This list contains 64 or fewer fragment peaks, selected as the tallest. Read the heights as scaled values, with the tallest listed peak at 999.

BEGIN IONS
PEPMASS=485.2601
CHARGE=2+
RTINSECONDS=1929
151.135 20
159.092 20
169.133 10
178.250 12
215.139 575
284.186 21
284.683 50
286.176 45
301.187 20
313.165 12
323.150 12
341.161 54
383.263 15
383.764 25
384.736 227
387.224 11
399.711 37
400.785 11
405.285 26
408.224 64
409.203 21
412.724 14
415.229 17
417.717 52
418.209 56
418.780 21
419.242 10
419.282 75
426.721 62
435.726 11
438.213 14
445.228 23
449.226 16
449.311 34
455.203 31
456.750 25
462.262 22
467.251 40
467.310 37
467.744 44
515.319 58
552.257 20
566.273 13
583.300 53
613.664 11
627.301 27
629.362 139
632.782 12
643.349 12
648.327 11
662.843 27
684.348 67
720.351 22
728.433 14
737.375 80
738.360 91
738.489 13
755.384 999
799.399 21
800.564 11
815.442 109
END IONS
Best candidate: GPWNKTAPV
Confidence: secure
Elemental formula: C45H68N12O12
Share of listed intensity explained: 73%
Backbone bonds with an ion: 8 of 8
Protein: Protein CDV3 homolog (CDV3, Q9UKY7)
Order taken from the database: none
Fragment annotation: 159.092: W immonium, 215.139: y2+, 286.176: y3+, 301.187: internal KTA, 313.165: a3+, 323.150: b3-H2O+, 341.161: b3+, 387.224: y4+, 399.711: y7-NH3++, 408.224: y7++, 415.229: internal NKTA, 417.717: b8-H2O++, 418.209: b8-NH3++, 426.721: b8++, 455.203: b4+, 456.750: y8++, 515.319: y5+, 566.273: b5-NH3+, 583.300: b5+, 629.362: y6+, 684.348: b6+, 737.375: b7-H2O+, 738.360: b7-NH3+, 755.384: b7+, 815.442: y7+

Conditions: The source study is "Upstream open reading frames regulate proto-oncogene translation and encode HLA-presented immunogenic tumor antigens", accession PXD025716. Species sampled: Homo sapiens. Peptides analyzed as is, no protease digest. The method of fragmentation was CID.